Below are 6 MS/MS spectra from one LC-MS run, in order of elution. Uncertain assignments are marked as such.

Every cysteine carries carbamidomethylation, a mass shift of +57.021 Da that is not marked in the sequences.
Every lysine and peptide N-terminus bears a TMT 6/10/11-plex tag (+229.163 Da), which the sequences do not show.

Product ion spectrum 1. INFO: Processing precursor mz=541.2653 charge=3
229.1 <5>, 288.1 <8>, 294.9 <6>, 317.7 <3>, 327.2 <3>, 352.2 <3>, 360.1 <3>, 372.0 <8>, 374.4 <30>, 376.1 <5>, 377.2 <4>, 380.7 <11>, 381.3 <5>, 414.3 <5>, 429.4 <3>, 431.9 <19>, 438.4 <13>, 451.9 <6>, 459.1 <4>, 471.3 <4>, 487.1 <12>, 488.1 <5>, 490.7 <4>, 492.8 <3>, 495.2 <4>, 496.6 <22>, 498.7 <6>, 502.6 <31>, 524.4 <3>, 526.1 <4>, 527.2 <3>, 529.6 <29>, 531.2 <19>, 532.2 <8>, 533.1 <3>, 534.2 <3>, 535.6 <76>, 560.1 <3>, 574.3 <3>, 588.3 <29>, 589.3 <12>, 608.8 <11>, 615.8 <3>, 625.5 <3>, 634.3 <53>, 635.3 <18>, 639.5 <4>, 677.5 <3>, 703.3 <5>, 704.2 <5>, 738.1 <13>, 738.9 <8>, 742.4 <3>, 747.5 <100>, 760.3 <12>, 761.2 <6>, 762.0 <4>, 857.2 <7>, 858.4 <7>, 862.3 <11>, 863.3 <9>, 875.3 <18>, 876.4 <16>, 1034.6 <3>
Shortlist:
  EQFLDGDGWT[Dehydrated]SR: toss-up
  EQFLDGDGWTS[Dehydrated]R: long shot
The peaks do not settle the modification site.
Precursor neutral mass: 1620.774 Da
Fragment assignments, taking the likeliest candidate: {"747.5": "b4", "535.6": "parent-H2O(3+)", "634.3": "b3", "374.4": "b4(2+)", "588.3": "y5", "431.9": "b5(2+)", "531.2": "y4", "635.3": "b3 isotope", "875.3": "y8", "438.4": "y8(2+)", "487.1": "b2", "589.3": "y5 isotope", "760.3": "y7", "380.7": "y7(2+)", "862.3": "b5", "372.0": "y7-H2O(2+) or y7-NH3(2+)", "532.2": "y4 isotope", "761.2": "y7 isotope", "703.3": "y6", "488.1": "b2 isotope", "327.2": "y3-H2O", "1034.6": "b7", "352.2": "y6(2+)"}

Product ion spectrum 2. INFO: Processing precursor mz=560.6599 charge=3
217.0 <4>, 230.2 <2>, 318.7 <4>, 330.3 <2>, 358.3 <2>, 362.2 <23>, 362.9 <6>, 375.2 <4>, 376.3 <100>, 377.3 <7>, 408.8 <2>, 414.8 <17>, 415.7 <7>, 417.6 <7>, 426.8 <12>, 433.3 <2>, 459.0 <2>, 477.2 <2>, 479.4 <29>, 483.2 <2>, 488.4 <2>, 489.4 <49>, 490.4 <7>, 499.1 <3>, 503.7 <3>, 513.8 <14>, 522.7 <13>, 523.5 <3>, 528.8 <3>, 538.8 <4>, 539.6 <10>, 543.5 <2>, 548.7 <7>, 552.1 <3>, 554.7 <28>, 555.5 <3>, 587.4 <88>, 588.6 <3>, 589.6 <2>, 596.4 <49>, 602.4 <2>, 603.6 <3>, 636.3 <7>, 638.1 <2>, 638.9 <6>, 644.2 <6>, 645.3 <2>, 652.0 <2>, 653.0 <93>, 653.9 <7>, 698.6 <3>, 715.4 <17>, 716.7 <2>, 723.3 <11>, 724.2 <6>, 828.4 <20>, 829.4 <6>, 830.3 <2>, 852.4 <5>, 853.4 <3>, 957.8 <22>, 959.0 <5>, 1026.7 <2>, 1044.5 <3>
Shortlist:
  SVADLIESM[Oxidation]LK: near certain
Molecular formula: C68[13C]8H132N14[15N]2O23S
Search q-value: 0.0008
Precursor neutral mass: 1678.958 Da
Fragment assignments: {"376.3": "y1", "653.0": "b10(2+)", "587.4": "b9-H2O(2+)", "596.4": "b9(2+)", "489.4": "y2", "479.4": "b7(2+)", "554.7": "parent-H2O(3+)", "362.2": "y4(2+)", "828.4": "b6", "715.4": "b5", "414.8": "b6(2+)", "513.8": "b8-H2O(2+)", "522.7": "b8(2+)", "426.8": "y5(2+)", "723.3": "y4", "539.6": "y7(2+)", "490.4": "y2 isotope", "636.3": "y3", "377.3": "y1 isotope", "724.2": "y4 isotope", "829.4": "b6 isotope", "852.4": "y5", "318.7": "y3(2+)", "1044.5": "b8", "853.4": "y5 isotope", "602.4": "b4", "483.2": "y6(2+)"}

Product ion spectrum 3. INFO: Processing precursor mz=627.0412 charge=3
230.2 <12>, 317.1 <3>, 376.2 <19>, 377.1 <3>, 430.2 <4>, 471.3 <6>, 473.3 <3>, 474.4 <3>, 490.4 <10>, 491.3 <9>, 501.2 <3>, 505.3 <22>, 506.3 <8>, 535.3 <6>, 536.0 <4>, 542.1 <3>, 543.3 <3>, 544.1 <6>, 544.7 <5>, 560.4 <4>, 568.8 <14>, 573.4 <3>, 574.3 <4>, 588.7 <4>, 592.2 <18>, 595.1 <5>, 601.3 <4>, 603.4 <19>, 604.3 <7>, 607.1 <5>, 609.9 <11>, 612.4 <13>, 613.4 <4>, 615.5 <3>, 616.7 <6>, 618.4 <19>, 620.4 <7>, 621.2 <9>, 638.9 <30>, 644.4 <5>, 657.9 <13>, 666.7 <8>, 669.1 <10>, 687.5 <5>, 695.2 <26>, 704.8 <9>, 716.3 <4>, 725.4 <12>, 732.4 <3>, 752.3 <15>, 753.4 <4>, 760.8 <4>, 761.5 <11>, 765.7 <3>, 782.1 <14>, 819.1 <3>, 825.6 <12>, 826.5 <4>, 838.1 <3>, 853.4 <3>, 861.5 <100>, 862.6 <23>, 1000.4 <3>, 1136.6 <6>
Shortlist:
  SILTVPWVELGGK, carrying a sodium ion in place of a proton (+21.982 Da) at an undetermined site: very likely
Precursor neutral mass: 1878.102 Da
Fragment assignments: {"638.9": "b9(2+)", "376.2": "y1", "618.4": "y9(2+)", "603.4": "y4", "752.3": "b12(2+)", "568.8": "y8(2+)", "782.1": "y12(2+)", "725.4": "y11(2+) or b5-H2O", "669.1": "y10(2+)", "490.4": "y3", "621.2": "parent-H2O(3+)", "604.3": "y4 isotope", "1136.6": "y8", "644.4": "b4", "430.2": "b2", "317.1": "b1", "377.1": "y1 isotope", "473.3": "y3-NH3", "543.3": "b3", "853.4": "y6"}

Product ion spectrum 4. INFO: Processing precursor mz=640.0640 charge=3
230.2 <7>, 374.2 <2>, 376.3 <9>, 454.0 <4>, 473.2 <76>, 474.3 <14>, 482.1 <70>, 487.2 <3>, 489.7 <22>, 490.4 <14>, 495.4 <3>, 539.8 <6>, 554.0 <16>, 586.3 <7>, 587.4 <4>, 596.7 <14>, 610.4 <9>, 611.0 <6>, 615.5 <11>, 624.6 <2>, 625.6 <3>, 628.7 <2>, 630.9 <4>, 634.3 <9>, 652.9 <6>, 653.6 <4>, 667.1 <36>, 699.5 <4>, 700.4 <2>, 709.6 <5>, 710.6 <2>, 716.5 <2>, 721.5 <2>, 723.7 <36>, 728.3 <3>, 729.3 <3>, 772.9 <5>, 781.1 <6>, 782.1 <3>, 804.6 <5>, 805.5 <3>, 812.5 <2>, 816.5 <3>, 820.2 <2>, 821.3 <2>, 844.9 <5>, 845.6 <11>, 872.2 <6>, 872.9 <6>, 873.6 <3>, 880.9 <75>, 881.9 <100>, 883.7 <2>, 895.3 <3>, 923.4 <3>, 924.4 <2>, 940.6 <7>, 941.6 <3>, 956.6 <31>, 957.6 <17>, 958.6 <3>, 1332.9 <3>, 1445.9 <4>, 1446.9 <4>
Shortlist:
  GSLQILDQLLLPK + a sodium ion in place of a proton (+21.982 Da) (site open): very likely
Precursor neutral mass: 1917.170 Da
Fragment assignments: {"473.2": "y2", "723.7": "b11(2+)", "667.1": "b10(2+)", "489.7": "b7(2+)", "554.0": "b8(2+)", "474.3": "y2 isotope", "615.5": "b4", "610.4": "b9(2+)", "634.3": "parent-H2O(3+)", "376.3": "y1", "940.6": "y6", "586.3": "y3", "652.9": "y9(2+)", "772.9": "y11(2+)", "699.5": "y4", "1445.9": "b11", "816.5": "y12(2+)", "487.2": "b3", "728.3": "b5", "1332.9": "b10", "941.6": "y6 isotope", "716.5": "y10(2+)", "374.2": "b2", "812.5": "y5"}

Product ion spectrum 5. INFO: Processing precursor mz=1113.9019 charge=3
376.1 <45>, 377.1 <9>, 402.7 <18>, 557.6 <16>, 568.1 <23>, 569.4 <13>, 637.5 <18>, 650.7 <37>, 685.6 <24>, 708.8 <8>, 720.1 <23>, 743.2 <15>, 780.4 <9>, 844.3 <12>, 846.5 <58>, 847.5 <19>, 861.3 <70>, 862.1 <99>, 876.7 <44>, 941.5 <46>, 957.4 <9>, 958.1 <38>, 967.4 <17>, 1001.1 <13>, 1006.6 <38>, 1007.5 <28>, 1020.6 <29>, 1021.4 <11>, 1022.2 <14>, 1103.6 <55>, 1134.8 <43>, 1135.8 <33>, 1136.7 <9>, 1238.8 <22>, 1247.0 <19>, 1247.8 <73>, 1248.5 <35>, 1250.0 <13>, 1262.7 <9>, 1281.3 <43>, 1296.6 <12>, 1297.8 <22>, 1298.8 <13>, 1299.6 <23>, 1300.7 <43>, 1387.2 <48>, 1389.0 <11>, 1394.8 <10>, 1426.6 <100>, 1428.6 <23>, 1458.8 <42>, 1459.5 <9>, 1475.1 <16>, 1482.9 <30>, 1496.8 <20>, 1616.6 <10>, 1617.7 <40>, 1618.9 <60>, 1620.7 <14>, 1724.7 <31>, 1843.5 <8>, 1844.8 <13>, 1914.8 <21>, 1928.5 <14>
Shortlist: no reliable match
Precursor neutral mass: 3338.684 Da

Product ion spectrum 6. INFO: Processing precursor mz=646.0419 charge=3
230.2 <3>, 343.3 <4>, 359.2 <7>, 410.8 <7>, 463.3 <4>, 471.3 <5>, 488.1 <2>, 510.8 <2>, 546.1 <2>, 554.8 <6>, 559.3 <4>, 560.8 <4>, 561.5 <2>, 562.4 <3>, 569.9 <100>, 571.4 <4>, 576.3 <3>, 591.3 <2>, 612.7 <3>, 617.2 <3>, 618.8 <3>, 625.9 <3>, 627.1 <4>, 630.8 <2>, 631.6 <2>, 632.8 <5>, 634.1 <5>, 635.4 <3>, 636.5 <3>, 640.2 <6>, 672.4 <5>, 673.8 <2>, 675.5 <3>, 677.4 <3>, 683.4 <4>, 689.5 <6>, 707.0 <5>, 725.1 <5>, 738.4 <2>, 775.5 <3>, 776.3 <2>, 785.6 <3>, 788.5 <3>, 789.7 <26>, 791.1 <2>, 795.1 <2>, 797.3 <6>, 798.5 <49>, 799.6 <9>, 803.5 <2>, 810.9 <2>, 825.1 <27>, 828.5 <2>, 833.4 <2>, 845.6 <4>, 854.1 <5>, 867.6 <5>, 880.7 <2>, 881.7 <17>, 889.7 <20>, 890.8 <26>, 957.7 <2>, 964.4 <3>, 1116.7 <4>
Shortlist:
  IQVIDISMILAEAIR with a sodium ion in place of a proton (+21.982 Da) (unlocalised): very likely
Precursor neutral mass: 1935.104 Da
Fragment assignments: {"825.1": "b13(2+)", "789.7": "b12(2+)", "881.7": "b14(2+)", "359.2": "y3", "632.8": "b9(2+)", "471.3": "b2", "672.4": "y6", "559.3": "y5", "1116.7": "y10", "343.3": "b1", "683.4": "b4", "576.3": "b8(2+)", "510.8": "b7(2+)"}

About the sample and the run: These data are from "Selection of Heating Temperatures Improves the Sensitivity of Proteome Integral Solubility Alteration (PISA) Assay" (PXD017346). In terms of species, the sample is from Homo sapiens. Lysates reduced (TCEP), alkylated (iodoacetamide), SP3 on-bead Lys-C/trypsin digestion, TMT labelling, pooling, high-pH reversed-phase fractionation into 24 fractions; LC-MS/MS with FAIMS on Orbitrap Fusion. Proteins were proteolysed with trypsin. Instrument: Orbitrap Fusion, CID. Fragments were measured at unit resolution, so match them within 0.5 m/z.